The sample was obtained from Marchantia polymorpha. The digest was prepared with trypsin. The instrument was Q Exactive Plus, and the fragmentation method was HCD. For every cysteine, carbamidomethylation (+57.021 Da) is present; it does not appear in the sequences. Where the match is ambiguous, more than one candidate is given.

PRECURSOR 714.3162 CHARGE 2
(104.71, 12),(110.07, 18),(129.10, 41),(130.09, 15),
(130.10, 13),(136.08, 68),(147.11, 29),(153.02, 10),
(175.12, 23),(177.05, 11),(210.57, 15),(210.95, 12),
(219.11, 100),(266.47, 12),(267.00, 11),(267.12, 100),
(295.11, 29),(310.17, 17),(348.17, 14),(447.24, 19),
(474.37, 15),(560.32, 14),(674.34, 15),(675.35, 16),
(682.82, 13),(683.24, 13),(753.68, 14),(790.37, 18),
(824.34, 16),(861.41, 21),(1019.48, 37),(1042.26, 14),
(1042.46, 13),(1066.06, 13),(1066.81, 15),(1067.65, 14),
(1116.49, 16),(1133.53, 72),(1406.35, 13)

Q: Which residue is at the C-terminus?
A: Lysine, written K.

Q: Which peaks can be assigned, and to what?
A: 147.11 -> y1, 310.17 -> y2, 447.24 -> y3, 560.32 -> y4, 675.35 -> y5, 790.37 -> y6, 861.41 -> y7, 1019.48 -> y9, 1133.53 -> y10, 295.11 -> b2, 129.10 -> y1-H2O, 130.09 -> y1-NH3, 1116.49 -> y10-NH3, 267.12 -> a2, 110.07 -> imm(H), 136.08 -> imm(Y)

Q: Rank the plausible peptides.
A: YMNGTADDLHYK (0.99)